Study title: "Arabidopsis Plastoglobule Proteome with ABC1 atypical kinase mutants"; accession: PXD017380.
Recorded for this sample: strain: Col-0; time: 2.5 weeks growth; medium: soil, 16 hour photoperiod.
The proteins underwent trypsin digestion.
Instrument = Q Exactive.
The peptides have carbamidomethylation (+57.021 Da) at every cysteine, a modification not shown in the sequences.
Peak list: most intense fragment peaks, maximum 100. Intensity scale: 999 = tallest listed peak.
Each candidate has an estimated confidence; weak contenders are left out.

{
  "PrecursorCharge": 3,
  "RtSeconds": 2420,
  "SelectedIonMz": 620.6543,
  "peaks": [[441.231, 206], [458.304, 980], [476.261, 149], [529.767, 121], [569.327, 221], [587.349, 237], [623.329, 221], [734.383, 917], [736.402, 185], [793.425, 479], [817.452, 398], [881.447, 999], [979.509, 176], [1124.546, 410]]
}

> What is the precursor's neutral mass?
The m/z less the proton mass (1.00728), all multiplied by 3, is 1858.941 Da.

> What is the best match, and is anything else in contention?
{"AKEFFLGWFM(+15.99)EPLTK": 0.99}

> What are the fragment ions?
y4+ 458.304; y5+ 587.349; y6+ 734.383; y7+ 881.447; y7++ 441.231; y9+ 1124.546; b4+ 476.261; b5+ 623.329; b6+ 736.402; b7+ 793.425; b8+ 979.509; y5-H2O+ 569.327; y7-CH4SO+ 817.452

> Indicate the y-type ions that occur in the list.
y4, y5, y6, y7 and y9.